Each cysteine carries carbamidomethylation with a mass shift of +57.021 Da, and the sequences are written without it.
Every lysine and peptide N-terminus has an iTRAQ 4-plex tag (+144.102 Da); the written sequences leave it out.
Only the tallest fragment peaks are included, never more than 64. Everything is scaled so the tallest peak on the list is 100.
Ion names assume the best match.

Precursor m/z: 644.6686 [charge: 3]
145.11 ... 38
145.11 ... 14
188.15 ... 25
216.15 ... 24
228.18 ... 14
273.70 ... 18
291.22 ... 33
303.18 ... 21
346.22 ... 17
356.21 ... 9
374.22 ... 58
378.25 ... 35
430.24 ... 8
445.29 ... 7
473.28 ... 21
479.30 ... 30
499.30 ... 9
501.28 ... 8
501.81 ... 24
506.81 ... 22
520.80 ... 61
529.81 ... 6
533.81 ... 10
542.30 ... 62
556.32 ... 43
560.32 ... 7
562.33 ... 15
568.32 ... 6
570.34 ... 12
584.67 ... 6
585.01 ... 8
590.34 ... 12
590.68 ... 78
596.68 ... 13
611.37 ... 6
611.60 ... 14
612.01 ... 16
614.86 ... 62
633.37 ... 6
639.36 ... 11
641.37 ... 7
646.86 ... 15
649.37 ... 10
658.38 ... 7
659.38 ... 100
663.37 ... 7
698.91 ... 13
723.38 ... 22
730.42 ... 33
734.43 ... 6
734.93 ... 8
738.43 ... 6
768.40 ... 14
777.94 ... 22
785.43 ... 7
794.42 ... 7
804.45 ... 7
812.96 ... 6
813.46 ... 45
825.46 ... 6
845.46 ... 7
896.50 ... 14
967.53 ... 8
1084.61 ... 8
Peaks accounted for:
- y_5-CH4SO, 659.38
- b_5-H3PO4, 542.30
- y_9-CH4SO(2+), 614.86
- b_8-H3PO4(2+), 520.80
- b_3, 374.22
- b_9-H3PO4(2+), 556.32
- whole tag, 145.11
- y_2, 378.25
- y_1, 291.22
- y_6-CH4SO, 730.42
- y_3, 479.30
- a_1, 188.15
- y_7-CH4SO(2+), 501.81
- b_1, 216.15
- y_5, 723.38
- b_2, 303.18
- b_4, 473.28
- a_3, 346.22
- precursor-H3PO4(3+), 612.01
- y_9(2+), 646.86
- y_4-CH4SO, 562.33
- b_7-H3PO4, 768.40
- PEKA internal, 570.34
- b_6-H3PO4, 639.36
- y_7(2+), 533.81
- PEK internal, 499.30
- b_3-H2O, 356.21
- a_4, 445.29
- y_6, 794.42
ID: ASAVS(ph)PEKAPM(ox)TSK
How sure: very strong, 99%
Mods: phosphorylation on S5 and oxidation on M11
Elemental formula: C71[13C]9H139N19[15N]3O28PS
Matched intensity: 65%
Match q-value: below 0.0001
From protein: Treacle protein (Tcof1, O08784)
Location: 1212-1225
Species: Mus musculus
Measured neutral mass: 1930.984 Da

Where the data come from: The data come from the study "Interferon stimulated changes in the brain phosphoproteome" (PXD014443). This one is from Mus musculus. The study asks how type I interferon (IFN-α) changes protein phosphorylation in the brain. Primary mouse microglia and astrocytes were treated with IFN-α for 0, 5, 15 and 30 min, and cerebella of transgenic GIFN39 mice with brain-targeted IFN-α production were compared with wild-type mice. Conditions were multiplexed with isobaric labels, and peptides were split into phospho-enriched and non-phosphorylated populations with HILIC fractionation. Recorded for this sample: material: primary astrocytes; extract: singly phosphorylated peptides; fraction: 2. Proteins were digested with trypsin. Instrument of acquisition: Q Exactive.